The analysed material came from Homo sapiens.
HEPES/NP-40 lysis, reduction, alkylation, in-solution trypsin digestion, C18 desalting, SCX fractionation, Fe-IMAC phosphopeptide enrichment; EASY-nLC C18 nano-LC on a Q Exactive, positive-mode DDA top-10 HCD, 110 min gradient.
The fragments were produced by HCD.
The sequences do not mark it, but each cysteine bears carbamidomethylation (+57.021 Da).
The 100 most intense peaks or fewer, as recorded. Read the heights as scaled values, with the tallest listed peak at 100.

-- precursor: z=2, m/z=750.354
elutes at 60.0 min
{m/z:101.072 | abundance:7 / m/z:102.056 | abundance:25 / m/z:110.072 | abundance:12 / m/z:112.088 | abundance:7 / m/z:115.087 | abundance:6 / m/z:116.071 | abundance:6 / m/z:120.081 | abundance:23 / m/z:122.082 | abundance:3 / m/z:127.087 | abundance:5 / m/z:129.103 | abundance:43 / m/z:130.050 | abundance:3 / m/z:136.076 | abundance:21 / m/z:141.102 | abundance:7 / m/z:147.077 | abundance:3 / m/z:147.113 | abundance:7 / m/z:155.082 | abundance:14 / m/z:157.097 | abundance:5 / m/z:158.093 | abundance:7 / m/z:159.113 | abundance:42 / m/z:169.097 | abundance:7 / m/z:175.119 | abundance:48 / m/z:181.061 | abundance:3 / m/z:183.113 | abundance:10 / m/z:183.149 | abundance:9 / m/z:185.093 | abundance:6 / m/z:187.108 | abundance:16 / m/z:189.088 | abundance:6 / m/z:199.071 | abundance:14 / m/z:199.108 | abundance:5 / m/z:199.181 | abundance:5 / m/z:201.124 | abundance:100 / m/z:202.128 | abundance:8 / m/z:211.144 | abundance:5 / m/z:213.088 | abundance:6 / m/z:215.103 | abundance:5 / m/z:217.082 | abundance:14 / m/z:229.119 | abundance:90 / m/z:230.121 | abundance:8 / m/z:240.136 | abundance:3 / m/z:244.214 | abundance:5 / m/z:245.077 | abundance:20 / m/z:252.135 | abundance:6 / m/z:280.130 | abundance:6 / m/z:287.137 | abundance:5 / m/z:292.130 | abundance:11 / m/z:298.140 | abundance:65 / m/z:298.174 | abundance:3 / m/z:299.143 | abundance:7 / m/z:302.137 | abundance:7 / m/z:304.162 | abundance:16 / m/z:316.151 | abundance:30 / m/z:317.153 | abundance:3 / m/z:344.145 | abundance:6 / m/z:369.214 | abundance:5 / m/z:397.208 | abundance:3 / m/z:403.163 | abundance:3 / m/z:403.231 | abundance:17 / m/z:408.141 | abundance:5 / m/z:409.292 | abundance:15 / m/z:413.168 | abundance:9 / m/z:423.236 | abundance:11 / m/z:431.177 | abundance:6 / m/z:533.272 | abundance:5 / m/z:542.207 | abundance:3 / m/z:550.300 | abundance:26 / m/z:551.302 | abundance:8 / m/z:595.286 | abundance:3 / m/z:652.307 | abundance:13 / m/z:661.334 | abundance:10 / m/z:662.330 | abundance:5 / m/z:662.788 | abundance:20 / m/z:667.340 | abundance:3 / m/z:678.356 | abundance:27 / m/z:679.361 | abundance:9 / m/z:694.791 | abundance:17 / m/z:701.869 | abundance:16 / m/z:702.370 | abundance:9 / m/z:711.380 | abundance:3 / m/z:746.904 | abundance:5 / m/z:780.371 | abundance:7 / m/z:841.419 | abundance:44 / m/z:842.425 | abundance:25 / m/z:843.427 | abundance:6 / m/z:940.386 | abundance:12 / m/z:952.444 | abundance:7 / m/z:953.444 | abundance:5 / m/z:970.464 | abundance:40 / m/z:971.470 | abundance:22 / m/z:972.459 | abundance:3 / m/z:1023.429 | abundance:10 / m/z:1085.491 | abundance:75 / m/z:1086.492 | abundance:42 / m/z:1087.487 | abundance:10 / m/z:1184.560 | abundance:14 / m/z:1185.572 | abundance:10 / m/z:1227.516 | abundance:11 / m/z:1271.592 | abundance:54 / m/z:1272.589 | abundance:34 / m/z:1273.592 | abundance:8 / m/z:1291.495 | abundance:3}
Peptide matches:
#1 VESVDEYQFVER (confidence 0.99)
Modified residues: none | Chemical formula: C66H98N16O24 | Theoretical neutral mass: 1498.6940 Da | Matched intensity: 75% | Backbone bonds with an ion: 10 of 11 | Source protein: Large ribosomal subunit protein mL49 (MRPL49, Q13405) | Stretches of unproven order: V1-E2
Matched peaks: 101.072 [imm Q], 102.056 [imm E], 112.088 [imm R-NH3], 120.081 [imm F], 136.076 [imm Y], 158.093 [y1-NH3], 159.113 [int SV-CO], 169.097 [int SV-H2O], 175.119 [y1], 187.108 [int SV], 189.088 [int ES-CO], 199.071 [int ES-H2O], 201.124 [a2], 202.128 [a2 isotope], 215.103 [int VD], 217.082 [int ES], 229.119 [b2], 230.121 [b2 isotope], 245.077 [int DE], 287.137 [y2-NH3], 292.130 [int YQ], 298.140 [b3-H2O], 299.143 [b3-H2O isotope], 302.137 [int SVD], 304.162 [y2], 316.151 [b3], 317.153 [b3 isotope], 344.145 [int VDE], 397.208 [b4-H2O], 403.231 [y3], 408.141 [int DEY], 431.177 [int ESVD], 533.272 [y4-NH3], 550.300 [y4], 551.302 [y4 isotope], 661.334 [y5-NH3], 678.356 [y5], 679.361 [y5 isotope], 841.419 [y6], 842.425 [y6 isotope], 843.427 [y6 2nd isotope], 970.464 [y7], 971.470 [y7 isotope], 1085.491 [y8], 1086.492 [y8 isotope], 1087.487 [y8 2nd isotope], 1184.560 [y9], 1185.572 [y9 isotope], 1271.592 [y10], 1272.589 [y10 isotope], 1273.592 [y10 2nd isotope]